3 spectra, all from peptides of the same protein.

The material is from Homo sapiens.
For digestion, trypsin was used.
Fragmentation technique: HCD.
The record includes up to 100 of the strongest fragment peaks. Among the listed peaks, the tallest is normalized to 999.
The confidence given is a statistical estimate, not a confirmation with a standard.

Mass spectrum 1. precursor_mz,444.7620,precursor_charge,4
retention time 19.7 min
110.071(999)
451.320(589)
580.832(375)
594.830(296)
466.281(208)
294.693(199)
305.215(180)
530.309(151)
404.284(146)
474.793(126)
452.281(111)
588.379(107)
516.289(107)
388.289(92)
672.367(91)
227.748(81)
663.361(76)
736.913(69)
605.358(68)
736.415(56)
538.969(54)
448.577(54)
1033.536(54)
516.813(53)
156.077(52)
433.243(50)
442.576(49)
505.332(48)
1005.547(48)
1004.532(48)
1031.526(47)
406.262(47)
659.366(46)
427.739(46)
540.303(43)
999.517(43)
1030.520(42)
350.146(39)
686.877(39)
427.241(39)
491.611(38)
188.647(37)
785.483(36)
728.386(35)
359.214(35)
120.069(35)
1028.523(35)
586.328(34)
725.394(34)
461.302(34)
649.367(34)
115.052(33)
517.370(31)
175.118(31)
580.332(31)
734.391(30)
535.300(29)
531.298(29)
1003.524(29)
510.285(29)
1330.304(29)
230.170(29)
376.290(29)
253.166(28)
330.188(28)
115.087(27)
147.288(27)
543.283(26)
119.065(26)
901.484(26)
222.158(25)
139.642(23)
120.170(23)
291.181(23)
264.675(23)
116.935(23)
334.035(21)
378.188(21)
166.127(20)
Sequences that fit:
  (tmtpro)-VLREEQEHK(tmtpro): 0.99
Ions assigned:
110.071 Imm-H
294.693 y2 2+
305.215 whole tag
359.214 y3 2+
376.290 a1
404.284 b1
442.576 b8 3+
451.320 y1
466.281 b5 2+
517.370 b2
530.309 b6 2+
543.283 y6-H2O 2+
588.379 y2
594.830 b7 2+
663.361 b8 2+
686.877 y8 2+
785.483 b4-NH3

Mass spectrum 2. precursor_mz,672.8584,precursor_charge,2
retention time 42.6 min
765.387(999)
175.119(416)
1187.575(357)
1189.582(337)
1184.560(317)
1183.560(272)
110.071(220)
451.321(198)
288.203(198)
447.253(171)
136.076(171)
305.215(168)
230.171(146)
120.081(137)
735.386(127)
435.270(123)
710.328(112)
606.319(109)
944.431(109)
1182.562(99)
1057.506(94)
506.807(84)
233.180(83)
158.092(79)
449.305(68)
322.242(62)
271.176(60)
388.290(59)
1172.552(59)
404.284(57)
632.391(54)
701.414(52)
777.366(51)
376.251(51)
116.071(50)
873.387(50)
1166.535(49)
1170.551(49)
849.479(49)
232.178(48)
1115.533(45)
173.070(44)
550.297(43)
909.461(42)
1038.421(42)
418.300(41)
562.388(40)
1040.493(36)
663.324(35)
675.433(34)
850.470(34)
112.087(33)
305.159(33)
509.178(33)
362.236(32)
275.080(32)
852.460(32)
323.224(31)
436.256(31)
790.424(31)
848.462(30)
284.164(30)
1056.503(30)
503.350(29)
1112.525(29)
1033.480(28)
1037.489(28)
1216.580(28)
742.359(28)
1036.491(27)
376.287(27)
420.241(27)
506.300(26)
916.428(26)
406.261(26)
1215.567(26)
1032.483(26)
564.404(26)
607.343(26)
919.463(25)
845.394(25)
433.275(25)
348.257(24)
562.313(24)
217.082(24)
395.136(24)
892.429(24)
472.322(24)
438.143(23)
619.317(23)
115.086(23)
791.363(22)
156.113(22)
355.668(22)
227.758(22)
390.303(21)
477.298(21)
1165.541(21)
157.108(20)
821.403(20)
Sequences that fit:
  (tmtpro)-MNC(cam)YALIR: 0.99
Ions assigned:
112.087 Imm-R-NH3
136.076 Imm-Y
157.108 y1-H2O
158.092 y1-NH3
175.119 y1
271.176 y2-NH3
288.203 y2
305.215 whole tag
436.256 b1
472.322 y4
550.297 b2
710.328 b3
845.394 a4
873.387 b4
892.429 y7-NH3
909.461 y7
916.428 a5
944.431 b5
1040.493 b6-NH3
1057.506 b6

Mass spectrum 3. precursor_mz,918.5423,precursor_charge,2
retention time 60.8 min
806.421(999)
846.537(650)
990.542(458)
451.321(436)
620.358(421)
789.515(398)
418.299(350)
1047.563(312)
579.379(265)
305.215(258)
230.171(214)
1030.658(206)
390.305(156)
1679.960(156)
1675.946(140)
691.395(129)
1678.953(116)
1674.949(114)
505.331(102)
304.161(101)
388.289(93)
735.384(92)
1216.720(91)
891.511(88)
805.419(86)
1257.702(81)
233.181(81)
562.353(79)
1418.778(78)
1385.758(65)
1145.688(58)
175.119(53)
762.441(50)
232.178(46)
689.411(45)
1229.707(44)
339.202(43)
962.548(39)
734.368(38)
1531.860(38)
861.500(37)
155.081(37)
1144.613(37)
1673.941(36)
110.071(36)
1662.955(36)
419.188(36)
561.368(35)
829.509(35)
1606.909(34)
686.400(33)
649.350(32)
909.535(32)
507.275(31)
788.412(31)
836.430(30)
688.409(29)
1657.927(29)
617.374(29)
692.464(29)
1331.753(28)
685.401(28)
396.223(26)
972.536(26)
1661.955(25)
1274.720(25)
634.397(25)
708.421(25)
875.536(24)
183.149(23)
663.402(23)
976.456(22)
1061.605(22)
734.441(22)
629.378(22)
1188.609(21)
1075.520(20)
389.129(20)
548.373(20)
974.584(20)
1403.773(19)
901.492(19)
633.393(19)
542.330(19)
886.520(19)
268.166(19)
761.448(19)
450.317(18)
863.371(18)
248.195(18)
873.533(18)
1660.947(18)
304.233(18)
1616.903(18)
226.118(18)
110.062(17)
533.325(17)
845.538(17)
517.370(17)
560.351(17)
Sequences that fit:
  (tmtpro)-LSDADLAGPLQK(tmtpro): 0.99
Ions assigned:
155.081 internal-GP
226.118 internal-AGP
268.166 internal-GPL
305.215 whole tag
339.202 internal-PLQ
389.129 internal-SDAD
390.305 a1
396.223 internal-GPLQ
418.299 b1
451.321 y1
505.331 b2
561.368 y2-H2O
562.353 y2-NH3
579.379 y2
620.358 b3
663.402 a4
691.395 b4
692.464 y3
788.412 b5-H2O
789.515 y4
806.421 b5
829.509 y5-NH3
846.537 y5
901.492 b6-H2O
909.535 precursor-H2O 2+
962.548 a7
972.536 b7-H2O
990.542 b7
1030.658 y7
1047.563 b8
1144.613 b9
1145.688 y8
1216.720 y9
1229.707 a10
1257.702 b10
1331.753 y10
1385.758 b11
1418.778 y11

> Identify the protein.
Condensin complex subunit 1 (NCAPD2, Q15021).

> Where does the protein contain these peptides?
MNCYALIR (119-126), LSDADLAGPLQK (441-452), VLREEQEHK (954-962).

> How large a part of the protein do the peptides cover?
The covered part amounts to 29 of 1401 residues (2%).